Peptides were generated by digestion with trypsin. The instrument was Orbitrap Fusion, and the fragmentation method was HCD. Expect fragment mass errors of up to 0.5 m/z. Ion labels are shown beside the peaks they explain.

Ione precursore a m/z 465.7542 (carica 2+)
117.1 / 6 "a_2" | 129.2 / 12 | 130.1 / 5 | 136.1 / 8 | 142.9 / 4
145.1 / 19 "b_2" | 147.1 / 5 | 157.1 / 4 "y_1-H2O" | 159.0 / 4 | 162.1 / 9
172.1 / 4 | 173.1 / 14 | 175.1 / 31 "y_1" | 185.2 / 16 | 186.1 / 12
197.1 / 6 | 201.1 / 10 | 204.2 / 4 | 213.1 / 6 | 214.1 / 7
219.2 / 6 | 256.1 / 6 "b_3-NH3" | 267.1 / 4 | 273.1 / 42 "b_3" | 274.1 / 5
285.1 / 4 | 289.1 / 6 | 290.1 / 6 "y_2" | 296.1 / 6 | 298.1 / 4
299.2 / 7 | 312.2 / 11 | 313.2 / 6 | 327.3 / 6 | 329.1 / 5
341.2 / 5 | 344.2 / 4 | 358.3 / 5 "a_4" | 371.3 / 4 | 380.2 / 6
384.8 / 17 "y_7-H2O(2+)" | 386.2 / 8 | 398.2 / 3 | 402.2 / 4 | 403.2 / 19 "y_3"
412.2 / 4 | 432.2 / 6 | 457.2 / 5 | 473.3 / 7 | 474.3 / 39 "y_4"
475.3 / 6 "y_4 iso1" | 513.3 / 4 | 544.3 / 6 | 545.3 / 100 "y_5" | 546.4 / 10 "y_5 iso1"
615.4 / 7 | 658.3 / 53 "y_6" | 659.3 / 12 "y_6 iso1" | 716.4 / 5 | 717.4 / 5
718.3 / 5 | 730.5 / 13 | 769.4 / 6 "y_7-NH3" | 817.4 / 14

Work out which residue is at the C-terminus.
Residue: arginine (R).

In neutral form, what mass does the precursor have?
Taking the proton mass 1.00728 off the m/z and then multiplying by 2 gives 929.494 Da.

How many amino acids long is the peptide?
9 residues.

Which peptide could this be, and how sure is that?
#1 SGQIAALDR (confident, 99%)

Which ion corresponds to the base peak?
m/z 545.3 is due to y_5, that is, the last 5 residues (AALDR), charge 1+.